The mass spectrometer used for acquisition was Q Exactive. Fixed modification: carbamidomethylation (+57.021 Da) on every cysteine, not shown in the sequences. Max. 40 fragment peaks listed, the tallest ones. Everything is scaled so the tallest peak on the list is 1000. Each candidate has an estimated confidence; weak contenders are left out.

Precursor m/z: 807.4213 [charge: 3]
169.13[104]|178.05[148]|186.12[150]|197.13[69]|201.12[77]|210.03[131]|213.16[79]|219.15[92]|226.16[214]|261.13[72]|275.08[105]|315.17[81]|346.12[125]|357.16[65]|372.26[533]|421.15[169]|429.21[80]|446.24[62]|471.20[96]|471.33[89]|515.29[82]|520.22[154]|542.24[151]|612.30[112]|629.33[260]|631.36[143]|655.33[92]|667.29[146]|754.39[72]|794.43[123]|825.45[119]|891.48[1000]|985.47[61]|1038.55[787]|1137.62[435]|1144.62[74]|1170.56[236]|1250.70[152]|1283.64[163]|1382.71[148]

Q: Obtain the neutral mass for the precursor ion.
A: Mass (neutral) 2419.242 Da, computed as (m/z − 1.00728) × 3.

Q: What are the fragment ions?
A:
| m/z | ion |
|---|---|
| 372.26 | y(3)+ |
| 471.33 | y(4)+ |
| 631.36 | y(5)+ |
| 794.43 | y(6)+ |
| 891.48 | y(7)+ |
| 446.24 | y(7)++ |
| 1038.55 | y(8)+ |
| 1137.62 | y(9)+ |
| 1250.70 | y(10)+ |
| 186.12 | b(2)+ |
| 315.17 | b(3)+ |
| 515.29 | b(5)+ |
| 629.33 | b(6)+ |
| 825.45 | b(8)+ |
| 985.47 | b(9)+ |
| 1170.56 | b(11)+ |
| 1283.64 | b(12)+ |
| 1382.71 | b(13)+ |
| 612.30 | b(6)-NH3+ |
| 169.13 | internal PV-CO |
| 197.13 | internal PV |
| 201.12 | internal SL |
| 213.16 | internal LV |
| 226.16 | internal PK |
| 261.13 | internal PY |
| 275.08 | internal CN |
| 346.12 | internal CNA |
| 357.16 | internal PVC |
| 421.15 | internal PYC |
| 471.20 | internal NPVC |
| 520.22 | internal PYCV |
| 542.24 | internal PVCNA |
| 655.33 | internal PVCNAL |

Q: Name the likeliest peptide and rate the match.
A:
  GKESLNPVCNALVFPYCVPKK	high

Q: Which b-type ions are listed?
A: b2, b3, b5, b6, b8, b9, b11, b12 and b13.